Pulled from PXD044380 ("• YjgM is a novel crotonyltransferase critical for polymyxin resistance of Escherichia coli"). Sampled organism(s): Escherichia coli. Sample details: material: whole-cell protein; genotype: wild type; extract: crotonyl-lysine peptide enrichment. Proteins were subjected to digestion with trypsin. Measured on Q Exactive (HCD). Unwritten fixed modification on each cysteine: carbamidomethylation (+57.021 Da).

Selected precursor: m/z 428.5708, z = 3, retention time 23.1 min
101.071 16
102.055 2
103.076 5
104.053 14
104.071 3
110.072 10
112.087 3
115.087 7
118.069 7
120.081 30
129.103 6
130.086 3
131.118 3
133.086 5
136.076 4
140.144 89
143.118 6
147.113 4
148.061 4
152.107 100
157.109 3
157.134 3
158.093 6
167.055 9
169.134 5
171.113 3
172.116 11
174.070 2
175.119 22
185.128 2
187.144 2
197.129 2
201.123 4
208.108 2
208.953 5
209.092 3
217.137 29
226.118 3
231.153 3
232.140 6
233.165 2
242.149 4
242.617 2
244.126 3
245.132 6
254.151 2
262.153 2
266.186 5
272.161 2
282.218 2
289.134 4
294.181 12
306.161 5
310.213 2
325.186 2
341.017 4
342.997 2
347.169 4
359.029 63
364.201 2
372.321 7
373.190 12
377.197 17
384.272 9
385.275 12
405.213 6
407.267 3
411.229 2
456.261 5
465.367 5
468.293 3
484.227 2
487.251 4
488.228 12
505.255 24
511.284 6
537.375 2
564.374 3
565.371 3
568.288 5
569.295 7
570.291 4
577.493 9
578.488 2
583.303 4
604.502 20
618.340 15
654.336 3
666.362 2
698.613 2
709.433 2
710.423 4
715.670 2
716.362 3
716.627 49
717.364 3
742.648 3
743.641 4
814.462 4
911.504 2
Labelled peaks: 175.119 [y(1)]; 306.161 [y(2)]; 377.197 [y(3)]; 505.255 [y(4)]; 618.340 [y(5)]; 814.462 [y(6)]; 456.261 [y(7)++]; 245.132 [b(2)]; 373.190 [b(3)]; 666.362 [b(5)]; 157.109 [y(1)-H2O]; 158.093 [y(1)-NH3]; 289.134 [y(2)-NH3]; 488.228 [y(4)-NH3]; 217.137 [a(2)]; 407.267 [int. PK(cr)I]; 101.071 [Q immonium]; 104.053 [M immonium]; 112.087 [R-NH3 immonium]
Top hit: MLQPK(cr)IQAMR (confidence 0.99)
PTMs: crotonylation on K5
Formula: C56H98N16O14S2
Calculated mass: 1282.6890 Da
Error: +1.2 ppm
Protein: Membrane protein insertase YidC (yidC, P65625)
Observed mass: 1282.691 Da